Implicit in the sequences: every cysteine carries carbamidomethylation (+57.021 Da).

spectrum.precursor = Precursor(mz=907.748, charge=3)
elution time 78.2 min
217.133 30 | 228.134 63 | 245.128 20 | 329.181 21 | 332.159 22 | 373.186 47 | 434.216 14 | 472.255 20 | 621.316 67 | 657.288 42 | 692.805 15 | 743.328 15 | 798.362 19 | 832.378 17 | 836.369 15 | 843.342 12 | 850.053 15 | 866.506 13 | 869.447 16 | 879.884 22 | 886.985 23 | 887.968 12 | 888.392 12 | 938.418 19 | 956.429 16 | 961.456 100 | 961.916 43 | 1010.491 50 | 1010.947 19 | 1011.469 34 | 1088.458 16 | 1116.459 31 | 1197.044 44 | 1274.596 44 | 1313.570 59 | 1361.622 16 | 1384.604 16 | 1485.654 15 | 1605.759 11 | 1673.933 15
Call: (carb)-IATPFQVYSWTAPQAEHAMDCVR (very likely, 90%)
Molecular formula: C120H177N33O36S2
Calculated mass: 2720.2475 Da
Explained intensity: 42%
From protein: Clustered mitochondria protein homolog (CLUH, O75153)
Protein positions: 313-335
Taxon: Homo sapiens
Precursor neutral mass: 2720.222 Da
Order not fixed by the main ion series: I1-A2, P4-Q6, V7-Y8, P13-Q14, A15-D20, C21-R23
Peak annotations: 228.134 (b2); 329.181 (b3); 373.186 (int(PFQ)); 434.216 (y3); 472.255 (int(PFQV)); 657.288 (y11(2+)); 692.805 (y12(2+)); 743.328 (y13(2+)); 798.362 (y20(3+)); 836.369 (y14(2+)); 879.884 (y15(2+)); 1010.947 (y17(2+)); 1088.458 (y9); 1197.044 (y20(2+)); 1313.570 (y11); 1384.604 (y12); 1485.654 (y13)

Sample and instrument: organism=Homo sapiens. The proteins underwent trypsin digestion. These are HCD spectra.